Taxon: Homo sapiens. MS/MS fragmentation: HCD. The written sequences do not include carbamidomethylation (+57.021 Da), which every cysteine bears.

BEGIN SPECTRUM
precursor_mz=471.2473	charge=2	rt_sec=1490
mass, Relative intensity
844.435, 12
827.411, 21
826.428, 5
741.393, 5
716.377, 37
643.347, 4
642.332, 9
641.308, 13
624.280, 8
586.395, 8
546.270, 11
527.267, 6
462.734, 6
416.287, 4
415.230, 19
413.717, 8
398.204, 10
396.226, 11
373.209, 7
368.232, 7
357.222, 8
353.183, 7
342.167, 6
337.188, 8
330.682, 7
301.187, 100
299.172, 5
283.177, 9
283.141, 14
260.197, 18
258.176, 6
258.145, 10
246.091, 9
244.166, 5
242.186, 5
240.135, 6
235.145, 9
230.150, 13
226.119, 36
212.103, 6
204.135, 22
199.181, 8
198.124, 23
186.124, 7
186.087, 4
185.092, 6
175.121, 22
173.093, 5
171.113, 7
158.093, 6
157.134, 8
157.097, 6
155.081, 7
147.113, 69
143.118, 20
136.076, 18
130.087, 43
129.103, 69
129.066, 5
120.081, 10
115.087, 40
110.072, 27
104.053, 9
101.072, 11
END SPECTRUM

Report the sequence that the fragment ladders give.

Neutral mass 940.480 Da (precursor m/z 471.2473, 2+).

Series: y; read from: C-terminus; start: water plus a proton (19.018):
y1 147.113: +128.095 = K
y2 204.135: +57.022 = G
y3 301.187: +97.052 = P
y4 415.230: +114.043 = N
y5 546.270: +131.040 = M
y7 716.377: +170.107 = maybe A + V, or G + L/I; order not shown
y8 844.435: +128.058 = Q
MH+ minus the last y ion: 97.05 = P

b ladder from the N-terminus, baseline proton = 1.007:
b2 226.119: +225.112 = maybe P + Q; order not shown
b3 283.141: +57.022 = G
b4 396.226: +113.085 = L/I
b5 527.267: +131.041 = M
b6 641.308: +114.041 = N
How far from the last b ion to MH+ minus water? 282.17 = unidentified residues

The matching peptide is PQGLMNPGK; 940.480 Da is its calculated mass. The mass differences alone cannot distinguish L from I.

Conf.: very high, 99%
Fragment assignments:
m/z 301.187: y3
m/z 147.113: y1
m/z 129.103: y1-H2O
m/z 130.087: y1-NH3
m/z 716.377: y7
m/z 226.119: b2
m/z 198.124: a2
m/z 204.135: y2
m/z 827.411: y8-NH3
m/z 143.118: internal GL-CO
m/z 415.230: y4
m/z 283.141: b3
m/z 641.308: b6
m/z 844.435: y8
m/z 101.072: imm(Q)
m/z 396.226: b4
m/z 546.270: y5
m/z 398.204: y4-NH3
m/z 283.177: y3-H2O
m/z 104.053: imm(M)
m/z 246.091: internal MN
m/z 642.332: y6-NH3
m/z 624.280: b6-NH3
m/z 186.124: y2-H2O
m/z 155.081: internal PG
m/z 368.232: a4
m/z 171.113: internal GL
m/z 527.267: b5
m/z 462.734: parent-NH3^2+
m/z 158.093: internal QG-CO
m/z 212.103: internal NP
m/z 299.172: internal QGL
m/z 186.087: internal QG